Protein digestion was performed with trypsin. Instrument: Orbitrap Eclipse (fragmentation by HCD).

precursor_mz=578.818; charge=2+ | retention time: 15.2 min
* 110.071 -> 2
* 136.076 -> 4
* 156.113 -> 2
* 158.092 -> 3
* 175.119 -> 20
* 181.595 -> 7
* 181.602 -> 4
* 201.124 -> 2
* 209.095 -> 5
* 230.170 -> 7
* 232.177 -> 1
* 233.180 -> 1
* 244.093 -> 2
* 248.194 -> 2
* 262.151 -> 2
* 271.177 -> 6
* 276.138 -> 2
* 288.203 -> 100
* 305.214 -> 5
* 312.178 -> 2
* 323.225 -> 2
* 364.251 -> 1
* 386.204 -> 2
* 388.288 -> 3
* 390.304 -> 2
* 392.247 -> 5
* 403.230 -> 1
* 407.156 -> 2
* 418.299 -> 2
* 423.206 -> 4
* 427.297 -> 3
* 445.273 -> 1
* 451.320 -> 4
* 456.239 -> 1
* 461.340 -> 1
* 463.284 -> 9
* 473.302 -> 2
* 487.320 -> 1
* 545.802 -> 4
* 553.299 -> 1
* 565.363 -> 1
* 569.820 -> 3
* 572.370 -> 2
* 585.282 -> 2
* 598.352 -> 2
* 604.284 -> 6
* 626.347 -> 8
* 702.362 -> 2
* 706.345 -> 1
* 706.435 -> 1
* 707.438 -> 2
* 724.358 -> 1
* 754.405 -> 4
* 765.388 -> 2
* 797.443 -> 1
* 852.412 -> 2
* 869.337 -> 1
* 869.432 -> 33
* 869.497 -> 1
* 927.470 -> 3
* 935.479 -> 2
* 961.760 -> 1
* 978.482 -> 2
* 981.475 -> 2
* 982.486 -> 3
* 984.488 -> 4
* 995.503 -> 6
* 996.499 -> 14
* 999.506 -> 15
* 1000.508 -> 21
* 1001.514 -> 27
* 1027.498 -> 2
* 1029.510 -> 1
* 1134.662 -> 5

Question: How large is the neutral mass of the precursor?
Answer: 1155.621 Da, from (m/z − 1.00728) × 2.

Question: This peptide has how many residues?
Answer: Length: 7 residues.

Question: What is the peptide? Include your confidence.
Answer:
1. (tmtpro)-SAYQDIR, probability 99%

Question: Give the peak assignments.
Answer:
136.076	imm(Y)
158.092	y1-NH3
175.119	y1
244.093	QD internal
271.177	y2-NH3
288.203	y2
305.214	cleaved tag
364.251	a1
386.204	y3-NH3
392.247	b1
403.230	y3
407.156	YQD internal
445.273	b2-H2O
463.284	b2
598.352	a3
626.347	b3
754.405	b4
765.388	y6
852.412	b5-NH3
869.432	b5

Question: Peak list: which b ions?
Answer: b1, b2, b3, b4 and b5.

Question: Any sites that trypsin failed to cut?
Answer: Missed cleavages: none.

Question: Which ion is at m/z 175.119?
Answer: m/z 175.119 corresponds to y1, i.e. the last residue (R), charge 1+.